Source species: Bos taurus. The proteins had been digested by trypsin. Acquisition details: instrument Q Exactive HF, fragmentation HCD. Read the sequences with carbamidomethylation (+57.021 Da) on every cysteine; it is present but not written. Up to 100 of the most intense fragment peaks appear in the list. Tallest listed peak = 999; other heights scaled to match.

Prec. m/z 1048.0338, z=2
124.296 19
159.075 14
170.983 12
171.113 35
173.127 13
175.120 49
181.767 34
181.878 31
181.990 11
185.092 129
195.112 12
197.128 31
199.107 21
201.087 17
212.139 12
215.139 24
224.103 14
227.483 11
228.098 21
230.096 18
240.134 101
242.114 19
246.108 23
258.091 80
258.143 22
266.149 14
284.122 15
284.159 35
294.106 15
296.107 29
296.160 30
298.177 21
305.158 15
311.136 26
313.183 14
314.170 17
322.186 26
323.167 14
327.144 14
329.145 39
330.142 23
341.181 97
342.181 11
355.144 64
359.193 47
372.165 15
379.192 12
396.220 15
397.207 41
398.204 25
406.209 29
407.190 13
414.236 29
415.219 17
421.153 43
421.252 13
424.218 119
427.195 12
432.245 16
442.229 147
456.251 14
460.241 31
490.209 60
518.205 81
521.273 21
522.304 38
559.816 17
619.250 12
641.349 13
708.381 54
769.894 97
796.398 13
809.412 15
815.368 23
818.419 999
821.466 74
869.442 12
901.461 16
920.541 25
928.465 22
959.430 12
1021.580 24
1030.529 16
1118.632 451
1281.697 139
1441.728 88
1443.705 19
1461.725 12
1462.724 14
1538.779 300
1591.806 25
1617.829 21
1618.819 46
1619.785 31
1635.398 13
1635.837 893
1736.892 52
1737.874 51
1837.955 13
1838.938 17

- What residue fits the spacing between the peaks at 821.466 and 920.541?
  Observed 99.075, residue mass 99.068, matched to valine (V).

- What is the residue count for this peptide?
  Number of residues: 18.

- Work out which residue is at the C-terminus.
  Arginine, symbol R.

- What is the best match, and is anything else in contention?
  * GSLTTPPCYPTVLWTVFR 0.99

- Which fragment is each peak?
  171.113 = int TP-CO, 175.120 = y1, 195.112 = int PP, 197.128 = int LT-H2O, 199.107 = int TP, 215.139 = int LT, 230.096 = int PC-CO, 240.134 = b3-H2O, 258.091 = int PC, 258.143 = b3, 296.160 = int TPP, 298.177 = int PTV, 305.158 = y2-NH3, 322.186 = y2, 341.181 = b4-H2O, 355.144 = int PPC, 359.193 = b4, 397.207 = int TTPP, 421.153 = int PCY, 421.252 = y3, 432.245 = a5, 442.229 = b5-H2O, 460.241 = b5, 518.205 = int PPCY, 522.304 = y4, 559.816 = y9^2+, 619.250 = int PCYPT, 641.349 = y10^2+, 708.381 = y5, 769.894 = y12^2+, 809.412 = y13-H2O^2+, 818.419 = y13^2+, 821.466 = y6, 920.541 = y7, 959.430 = b9-H2O, 1021.580 = y8, 1118.632 = y9, 1281.697 = y10, 1441.728 = y11, 1538.779 = y12, 1617.829 = y13-H2O, 1618.819 = y13-NH3, 1635.837 = y13, 1736.892 = y14

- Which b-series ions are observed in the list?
  b3, b4 and b5.

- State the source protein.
  Carbonic anhydrase (CA12, F1MPL2), residues 223 to 240.

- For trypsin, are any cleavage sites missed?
  No missed sites.